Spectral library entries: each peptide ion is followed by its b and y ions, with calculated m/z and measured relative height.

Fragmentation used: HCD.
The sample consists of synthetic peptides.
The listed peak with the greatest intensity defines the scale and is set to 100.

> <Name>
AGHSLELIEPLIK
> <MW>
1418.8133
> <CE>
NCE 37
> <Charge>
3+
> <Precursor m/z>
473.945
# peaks
129.066,2.00% b(2)
147.113,30.00% y(1)
187.144,2.00% y(3)^2
235.670,8.00% y(4)^2
260.197,52.00% y(2)
266.125,26.00% b(3)
298.145,3.00% b(6)^2
353.157,29.00% b(4)
354.687,1.00% b(7)^2
373.281,15.00% y(3)
466.241,25.00% b(5)
470.334,100.00% y(4)
595.283,74.02% b(6)
599.376,24.00% y(5)
708.367,39.99% b(7)
712.460,16.00% y(6)
821.452,3.00% b(8)
825.544,4.00% y(7)
950.494,1.00% b(9)
END

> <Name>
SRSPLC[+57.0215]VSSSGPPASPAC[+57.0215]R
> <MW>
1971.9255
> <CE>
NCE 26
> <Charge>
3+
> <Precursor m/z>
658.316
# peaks
252.123,3.00% y(4)^2
351.174,4.00% b(6)^2
379.684,5.00% y(7)^2
400.708,9.00% b(7)^2
428.211,100.00% y(8)^2
444.224,6.00% b(8)^2
456.721,11.00% y(9)^2
500.237,1.00% y(10)^2
503.239,14.00% y(4)
541.309,4.00% b(5)
543.753,4.00% y(11)^2
559.767,5.00% b(11)^2
587.269,2.00% y(12)^2
590.271,14.00% y(5)
608.293,7.00% b(12)^2
656.819,2.00% b(13)^2
661.309,6.00% y(6)
692.338,2.00% b(14)^2
701.340,8.00% b(6)
735.854,3.00% b(15)^2
758.361,41.99% y(7)
800.408,11.00% b(7)
855.414,42.99% y(8)
887.440,8.00% b(8)
912.436,17.00% y(9)
974.472,6.00% b(9)
999.468,8.00% y(10)
1061.504,12.00% b(10)
1086.500,4.00% y(11)
1118.526,40.99% b(11)
1173.532,5.00% y(12)
END

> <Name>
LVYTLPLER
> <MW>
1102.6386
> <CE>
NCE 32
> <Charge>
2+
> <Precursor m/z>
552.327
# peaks
175.119,8.00% y(1)
213.160,29.00% b(2)
257.653,3.00% y(4)^2
314.195,2.00% y(5)^2
376.223,3.00% b(3)
417.246,1.00% y(3)
477.271,2.00% b(4)
514.298,54.98% y(4)
627.382,22.00% y(5)
728.430,36.01% y(6)
891.493,100.00% y(7)
990.562,6.00% y(8)
END

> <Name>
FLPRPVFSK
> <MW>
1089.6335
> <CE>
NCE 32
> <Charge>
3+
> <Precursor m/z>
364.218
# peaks
147.113,40.99% y(1)
234.145,41.99% y(2)
261.160,9.00% b(2)
289.171,1.00% y(5)^2
381.213,14.00% y(3)
415.748,100.00% y(7)^2
472.290,6.00% y(8)^2
480.282,1.00% y(4)
577.334,12.00% y(5)
710.435,4.00% b(6)
733.436,3.00% y(6)
830.488,3.00% y(7)
END

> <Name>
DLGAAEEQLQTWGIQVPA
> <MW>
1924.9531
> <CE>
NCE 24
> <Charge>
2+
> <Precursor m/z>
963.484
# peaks
187.108,100.00% y(2)
229.118,1.00% b(2)
286.140,2.00% b(3)
286.176,8.00% y(3)
357.177,3.00% b(4)
414.235,3.00% y(4)
428.214,2.00% b(5)
557.257,4.00% b(6)
584.340,3.00% y(6)
686.299,2.00% b(7)
770.420,2.00% y(7)
814.358,5.00% b(8)
871.467,2.00% y(8)
927.442,9.00% b(9)
1055.500,9.00% b(10)
1156.548,7.00% b(11)
1342.627,5.00% b(12)
1399.649,3.00% b(13)
1512.733,2.00% b(14)
END